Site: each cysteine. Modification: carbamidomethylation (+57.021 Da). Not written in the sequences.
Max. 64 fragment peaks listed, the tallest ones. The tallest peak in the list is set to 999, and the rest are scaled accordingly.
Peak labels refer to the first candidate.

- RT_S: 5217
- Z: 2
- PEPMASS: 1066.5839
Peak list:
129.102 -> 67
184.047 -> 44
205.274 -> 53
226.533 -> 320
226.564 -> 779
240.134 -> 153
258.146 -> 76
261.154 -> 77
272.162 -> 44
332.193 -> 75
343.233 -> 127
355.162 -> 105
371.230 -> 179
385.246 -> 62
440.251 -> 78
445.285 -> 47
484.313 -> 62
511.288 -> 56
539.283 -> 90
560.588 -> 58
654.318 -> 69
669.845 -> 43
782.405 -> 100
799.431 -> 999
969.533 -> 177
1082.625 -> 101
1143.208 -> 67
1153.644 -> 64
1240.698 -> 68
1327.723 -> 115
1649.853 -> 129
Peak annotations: 129.102 is y1-18, 240.134 is b3-18, 258.146 is b3, 261.154 is y2, 272.162 is int. SAI, 332.193 is y3, 343.233 is a4, 355.162 is int. PGAE, 371.230 is b4, 385.246 is int. SAII, 445.285 is y4, 484.313 is b5, 539.283 is int. PGAEIA, 782.405 is y8-17, 799.431 is y8, 969.533 is y10, 1082.625 is y11, 1153.644 is y12, 1240.698 is y13, 1327.723 is y14
Likeliest peptide: VSAIIGTYSSALGIPGAEIANK, 50%; or VSAILGTYSSALGIPGAEIANK, 50%
These differ only by I and L, which have the same mass.
Precursor neutral mass: 2131.153 Da

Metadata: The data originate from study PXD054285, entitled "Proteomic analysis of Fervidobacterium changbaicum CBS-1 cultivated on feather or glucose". Taxon: Fervidobacterium changbaicum. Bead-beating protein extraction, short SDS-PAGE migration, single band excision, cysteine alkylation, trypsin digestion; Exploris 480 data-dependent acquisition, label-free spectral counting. The sample: strain: CBS-1; genome: CP026721. Enzyme: trypsin. The spectra were recorded on Orbitrap Exploris 480.